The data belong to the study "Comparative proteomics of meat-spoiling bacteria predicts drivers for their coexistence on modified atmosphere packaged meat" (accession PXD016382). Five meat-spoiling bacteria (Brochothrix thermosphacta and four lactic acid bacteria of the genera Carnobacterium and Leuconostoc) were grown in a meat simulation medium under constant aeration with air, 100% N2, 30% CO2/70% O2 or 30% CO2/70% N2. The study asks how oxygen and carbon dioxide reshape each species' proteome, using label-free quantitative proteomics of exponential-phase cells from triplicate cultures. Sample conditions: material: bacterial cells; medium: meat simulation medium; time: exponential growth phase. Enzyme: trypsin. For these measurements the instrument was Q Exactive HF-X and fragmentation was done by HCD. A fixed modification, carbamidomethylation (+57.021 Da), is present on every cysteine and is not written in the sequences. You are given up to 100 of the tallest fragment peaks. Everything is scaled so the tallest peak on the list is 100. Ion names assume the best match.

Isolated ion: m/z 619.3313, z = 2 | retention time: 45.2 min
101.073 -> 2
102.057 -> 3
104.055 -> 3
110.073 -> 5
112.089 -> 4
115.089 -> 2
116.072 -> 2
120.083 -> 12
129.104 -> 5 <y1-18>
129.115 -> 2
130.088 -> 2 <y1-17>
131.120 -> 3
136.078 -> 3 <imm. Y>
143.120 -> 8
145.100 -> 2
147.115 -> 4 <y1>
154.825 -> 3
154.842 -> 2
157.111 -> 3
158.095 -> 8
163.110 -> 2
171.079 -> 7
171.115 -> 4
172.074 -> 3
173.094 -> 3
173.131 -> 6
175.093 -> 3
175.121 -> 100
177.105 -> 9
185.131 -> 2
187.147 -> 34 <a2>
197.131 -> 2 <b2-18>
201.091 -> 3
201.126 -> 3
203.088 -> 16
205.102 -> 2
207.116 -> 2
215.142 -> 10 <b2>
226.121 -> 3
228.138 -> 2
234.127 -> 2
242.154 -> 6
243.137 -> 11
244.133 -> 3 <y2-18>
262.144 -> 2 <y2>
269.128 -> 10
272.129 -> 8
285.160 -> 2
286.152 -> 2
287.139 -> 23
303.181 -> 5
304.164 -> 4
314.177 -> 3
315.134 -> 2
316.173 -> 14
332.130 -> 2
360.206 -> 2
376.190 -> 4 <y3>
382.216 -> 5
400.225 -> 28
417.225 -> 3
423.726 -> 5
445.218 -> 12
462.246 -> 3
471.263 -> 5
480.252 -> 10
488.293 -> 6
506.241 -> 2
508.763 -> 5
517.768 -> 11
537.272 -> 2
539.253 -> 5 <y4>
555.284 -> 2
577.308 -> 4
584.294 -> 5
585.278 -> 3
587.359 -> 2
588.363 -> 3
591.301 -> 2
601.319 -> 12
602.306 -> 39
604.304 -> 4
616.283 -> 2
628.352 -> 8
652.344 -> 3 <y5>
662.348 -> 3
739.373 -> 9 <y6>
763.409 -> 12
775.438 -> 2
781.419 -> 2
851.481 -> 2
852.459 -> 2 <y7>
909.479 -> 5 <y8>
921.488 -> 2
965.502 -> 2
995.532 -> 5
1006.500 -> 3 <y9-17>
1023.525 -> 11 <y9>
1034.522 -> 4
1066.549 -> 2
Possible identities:
1. TLNGLSLYNDK, probability 99%
Monoisotopic mass: 1236.6350 Da
Error: +10.5 ppm
Bond coverage: 9 of 10
From protein: Uncharacterized protein (BTBSAS_30036, A0A1D2JQY4)
Position in protein: 131-141
Measured neutral mass: 1236.648 Da